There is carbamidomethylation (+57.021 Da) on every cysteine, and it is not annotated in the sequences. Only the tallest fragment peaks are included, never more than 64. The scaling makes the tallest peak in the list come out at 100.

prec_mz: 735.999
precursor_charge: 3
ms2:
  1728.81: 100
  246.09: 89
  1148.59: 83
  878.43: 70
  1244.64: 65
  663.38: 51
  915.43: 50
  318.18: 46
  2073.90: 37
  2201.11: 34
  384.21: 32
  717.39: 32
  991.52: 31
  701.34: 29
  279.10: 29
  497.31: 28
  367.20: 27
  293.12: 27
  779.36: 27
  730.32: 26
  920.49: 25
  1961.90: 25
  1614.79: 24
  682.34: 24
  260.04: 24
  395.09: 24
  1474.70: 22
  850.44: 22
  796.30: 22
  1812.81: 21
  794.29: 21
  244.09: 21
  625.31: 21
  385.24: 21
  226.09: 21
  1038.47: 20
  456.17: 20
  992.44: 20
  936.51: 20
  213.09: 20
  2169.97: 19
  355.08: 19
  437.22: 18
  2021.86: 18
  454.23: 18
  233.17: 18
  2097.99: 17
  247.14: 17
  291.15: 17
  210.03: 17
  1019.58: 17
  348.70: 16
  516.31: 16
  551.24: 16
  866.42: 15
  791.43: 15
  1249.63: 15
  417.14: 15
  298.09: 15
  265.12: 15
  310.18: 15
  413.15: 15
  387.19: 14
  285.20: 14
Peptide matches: {"MNMTDSNYTPDEILDRYK": "90%"}
Elemental formula: C93H144N24O34S2
Calculated monoisotopic mass: 2204.9718 Da
Bonds covered: 8 of 17
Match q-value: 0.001
From protein: Putative COX1/OXI3 intron 2 protein (AI2, P03876)
What each peak is: y_2 +YK (310.18) | y_7 (936.51) | y_9 +PD (1148.59) | y_10 +T (1249.63) | y_14 (1728.81) | y_15^2+ +T (915.43) | b_2 +MN (246.09) | b_7 (794.29) | y_15-NH3 (1812.81) | prec-NH3^3+ (730.32)

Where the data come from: The sample was sourced from Saccharomyces cerevisiae. The digesting enzyme was trypsin. Instrument = impact II. Processing: isotope clusters collapsed and converted to charge 1; other peaks left as measured.